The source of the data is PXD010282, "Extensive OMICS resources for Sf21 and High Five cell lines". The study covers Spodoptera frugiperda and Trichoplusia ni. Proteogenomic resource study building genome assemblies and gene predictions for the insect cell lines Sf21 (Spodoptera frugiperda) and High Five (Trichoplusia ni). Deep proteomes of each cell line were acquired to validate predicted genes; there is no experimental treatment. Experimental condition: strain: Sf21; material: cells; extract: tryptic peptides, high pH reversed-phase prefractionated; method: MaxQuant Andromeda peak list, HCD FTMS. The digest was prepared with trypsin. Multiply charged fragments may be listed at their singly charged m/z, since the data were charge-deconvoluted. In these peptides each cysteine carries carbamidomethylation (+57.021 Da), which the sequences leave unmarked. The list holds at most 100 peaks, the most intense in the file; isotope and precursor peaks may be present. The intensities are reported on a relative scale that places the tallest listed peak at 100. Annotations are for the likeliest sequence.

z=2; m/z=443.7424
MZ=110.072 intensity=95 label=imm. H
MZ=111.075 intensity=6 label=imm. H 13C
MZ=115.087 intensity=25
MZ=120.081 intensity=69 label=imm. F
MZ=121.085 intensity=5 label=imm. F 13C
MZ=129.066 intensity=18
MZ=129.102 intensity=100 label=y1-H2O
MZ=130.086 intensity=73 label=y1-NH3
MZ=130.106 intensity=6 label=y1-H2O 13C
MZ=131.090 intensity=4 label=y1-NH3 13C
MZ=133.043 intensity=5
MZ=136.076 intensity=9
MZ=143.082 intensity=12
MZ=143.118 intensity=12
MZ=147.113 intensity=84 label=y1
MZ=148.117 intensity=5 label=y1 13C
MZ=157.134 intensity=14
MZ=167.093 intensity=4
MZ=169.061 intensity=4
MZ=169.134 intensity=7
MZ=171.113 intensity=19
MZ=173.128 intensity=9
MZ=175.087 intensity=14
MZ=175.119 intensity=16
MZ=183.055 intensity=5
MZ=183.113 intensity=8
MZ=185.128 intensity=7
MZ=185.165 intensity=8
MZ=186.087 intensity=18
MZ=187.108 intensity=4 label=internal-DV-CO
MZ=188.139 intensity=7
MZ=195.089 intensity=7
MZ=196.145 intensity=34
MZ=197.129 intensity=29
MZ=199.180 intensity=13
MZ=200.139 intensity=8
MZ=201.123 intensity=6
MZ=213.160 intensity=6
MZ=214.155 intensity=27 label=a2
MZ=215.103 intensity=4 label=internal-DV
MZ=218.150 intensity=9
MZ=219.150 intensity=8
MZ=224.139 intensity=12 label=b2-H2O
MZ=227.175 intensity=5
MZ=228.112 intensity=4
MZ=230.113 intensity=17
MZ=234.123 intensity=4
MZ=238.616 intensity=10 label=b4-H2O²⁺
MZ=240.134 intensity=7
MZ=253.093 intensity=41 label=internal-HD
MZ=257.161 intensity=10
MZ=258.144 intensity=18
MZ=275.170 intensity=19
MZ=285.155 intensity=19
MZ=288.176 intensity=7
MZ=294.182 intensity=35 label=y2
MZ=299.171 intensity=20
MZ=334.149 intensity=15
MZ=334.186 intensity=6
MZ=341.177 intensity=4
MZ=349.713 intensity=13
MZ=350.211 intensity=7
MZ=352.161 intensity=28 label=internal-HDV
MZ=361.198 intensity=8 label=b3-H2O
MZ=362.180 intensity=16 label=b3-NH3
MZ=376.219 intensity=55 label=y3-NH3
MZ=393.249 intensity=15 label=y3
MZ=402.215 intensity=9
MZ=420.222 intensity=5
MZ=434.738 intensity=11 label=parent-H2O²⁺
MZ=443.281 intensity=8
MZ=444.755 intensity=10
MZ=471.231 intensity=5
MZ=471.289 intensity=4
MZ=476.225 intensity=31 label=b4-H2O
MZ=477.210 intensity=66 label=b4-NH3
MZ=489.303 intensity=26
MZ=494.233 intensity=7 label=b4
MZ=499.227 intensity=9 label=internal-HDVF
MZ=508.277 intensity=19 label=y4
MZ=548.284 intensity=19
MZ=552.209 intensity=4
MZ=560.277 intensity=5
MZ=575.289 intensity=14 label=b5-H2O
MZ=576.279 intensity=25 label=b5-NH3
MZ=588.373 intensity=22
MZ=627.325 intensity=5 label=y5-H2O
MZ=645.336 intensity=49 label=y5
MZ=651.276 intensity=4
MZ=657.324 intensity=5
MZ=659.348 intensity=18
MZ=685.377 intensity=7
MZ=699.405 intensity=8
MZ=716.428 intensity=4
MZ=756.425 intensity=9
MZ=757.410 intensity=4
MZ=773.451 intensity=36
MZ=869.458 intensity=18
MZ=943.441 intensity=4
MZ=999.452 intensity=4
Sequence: QIHDVFK
Confidence in the match: 0.99
Molecular formula: C41H63N11O11 | Precursor mass error: -0.7 ppm | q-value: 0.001 | Measured neutral mass: 885.470 Da